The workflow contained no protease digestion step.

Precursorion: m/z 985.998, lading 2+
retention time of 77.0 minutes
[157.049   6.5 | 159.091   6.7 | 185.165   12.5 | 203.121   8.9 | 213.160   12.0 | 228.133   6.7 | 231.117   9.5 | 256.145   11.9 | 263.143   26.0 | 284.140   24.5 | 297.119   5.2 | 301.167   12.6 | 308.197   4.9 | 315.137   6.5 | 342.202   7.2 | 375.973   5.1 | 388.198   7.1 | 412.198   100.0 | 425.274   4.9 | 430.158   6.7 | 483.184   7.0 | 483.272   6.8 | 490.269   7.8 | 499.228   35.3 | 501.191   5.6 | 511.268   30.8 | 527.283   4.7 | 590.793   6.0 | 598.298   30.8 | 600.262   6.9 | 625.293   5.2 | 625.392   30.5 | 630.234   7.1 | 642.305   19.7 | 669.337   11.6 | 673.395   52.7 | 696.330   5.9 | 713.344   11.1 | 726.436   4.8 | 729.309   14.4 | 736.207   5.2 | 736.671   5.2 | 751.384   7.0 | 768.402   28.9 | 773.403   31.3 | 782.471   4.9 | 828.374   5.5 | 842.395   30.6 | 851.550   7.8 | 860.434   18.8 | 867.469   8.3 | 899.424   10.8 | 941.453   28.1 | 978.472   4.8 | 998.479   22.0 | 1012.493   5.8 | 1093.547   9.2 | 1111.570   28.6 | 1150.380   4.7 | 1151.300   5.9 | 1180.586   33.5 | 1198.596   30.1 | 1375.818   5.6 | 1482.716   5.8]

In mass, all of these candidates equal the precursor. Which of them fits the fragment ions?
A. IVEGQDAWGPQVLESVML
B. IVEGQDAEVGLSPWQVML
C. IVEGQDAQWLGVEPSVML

Result: B, IVEGQDAEVGLSPWQVML.

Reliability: very strong, 99%
Fragment ions: y2 263.143 | y4 490.269 | y6 773.403 | y7 860.434 | b2 213.160 | b3 342.202 | b5 527.283 | b6 642.305 | b7 713.344 | b8 842.395 | b9 941.453 | b10 998.479 | b11 1111.570 | b12 1198.596 | b11-H2O 1093.547 | b12-H2O 1180.586 | a2 185.165 | internal PWQ 412.198 | internal EGQD 430.158 | internal SPWQ 499.228 | internal PWQV 511.268 | Imm-W 159.091